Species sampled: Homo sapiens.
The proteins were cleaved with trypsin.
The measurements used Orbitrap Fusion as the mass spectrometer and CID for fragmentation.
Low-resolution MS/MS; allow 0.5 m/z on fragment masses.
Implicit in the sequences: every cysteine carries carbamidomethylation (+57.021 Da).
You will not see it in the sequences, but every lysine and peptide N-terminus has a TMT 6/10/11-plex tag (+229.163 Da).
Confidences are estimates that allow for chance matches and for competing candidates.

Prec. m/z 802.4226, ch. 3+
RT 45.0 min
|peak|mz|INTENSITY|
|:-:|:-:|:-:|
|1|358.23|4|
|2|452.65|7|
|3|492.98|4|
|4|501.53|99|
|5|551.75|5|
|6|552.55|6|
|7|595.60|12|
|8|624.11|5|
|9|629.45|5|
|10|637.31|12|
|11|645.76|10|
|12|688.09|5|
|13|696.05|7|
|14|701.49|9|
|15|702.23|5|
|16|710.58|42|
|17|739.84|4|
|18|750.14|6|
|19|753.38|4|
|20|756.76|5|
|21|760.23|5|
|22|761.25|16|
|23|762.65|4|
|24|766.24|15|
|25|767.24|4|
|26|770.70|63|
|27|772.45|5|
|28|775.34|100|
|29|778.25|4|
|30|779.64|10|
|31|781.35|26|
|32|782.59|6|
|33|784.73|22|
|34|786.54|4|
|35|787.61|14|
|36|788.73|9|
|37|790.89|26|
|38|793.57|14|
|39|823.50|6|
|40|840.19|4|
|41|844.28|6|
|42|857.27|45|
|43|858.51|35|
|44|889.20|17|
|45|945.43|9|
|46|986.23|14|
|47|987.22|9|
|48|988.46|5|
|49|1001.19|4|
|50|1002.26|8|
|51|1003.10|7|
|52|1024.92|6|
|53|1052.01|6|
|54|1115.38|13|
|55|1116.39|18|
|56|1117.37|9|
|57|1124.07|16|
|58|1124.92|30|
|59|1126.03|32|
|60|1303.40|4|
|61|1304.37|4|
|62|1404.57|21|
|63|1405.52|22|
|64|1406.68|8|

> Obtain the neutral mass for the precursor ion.
2404.246 Da, obtained as 3 × (m/z − 1.00728).

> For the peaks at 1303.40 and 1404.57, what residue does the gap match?
A difference of 101.17 is observed; it matches threonine (T), residue mass 101.05.

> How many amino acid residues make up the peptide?
The peptide is 17 residues long.

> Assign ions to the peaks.
857.27 y7, 986.23 y8, 1115.38 y9, 1303.40 y11, 1404.57 y12, 501.53 b5(2+), 551.75 b6(2+), 595.60 b7(2+), 645.76 b8(2+), 710.58 b9(2+), 775.34 b10(2+), 823.50 b11(2+), 889.20 b12(2+), 945.43 b13(2+), 1052.01 b15(2+), 1116.39 b16(2+), 779.64 y14-H2O(2+), 701.49 b9-H2O(2+), 637.31 b8-NH3(2+) or b8-H2O(2+), 766.24 b10-NH3(2+) or b10-H2O(2+), 987.22 y8+i, 1405.52 y12+i

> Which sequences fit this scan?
{"QKNGDTSTEEPMLNVQR": "99%"}

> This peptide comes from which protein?
Small ribosomal subunit protein mS34 (MRPS34, P82930), residues 179 to 195.

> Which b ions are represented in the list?
b5, b6, b7, b8, b9, b10, b11, b12, b13, b15 and b16.

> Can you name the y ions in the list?
y7, y8, y9, y11 and y12.

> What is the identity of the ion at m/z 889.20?
Ion b12(2+) is the peak at m/z 889.20: the first 12 residues (QKNGDTSTEEPM), charge 2+.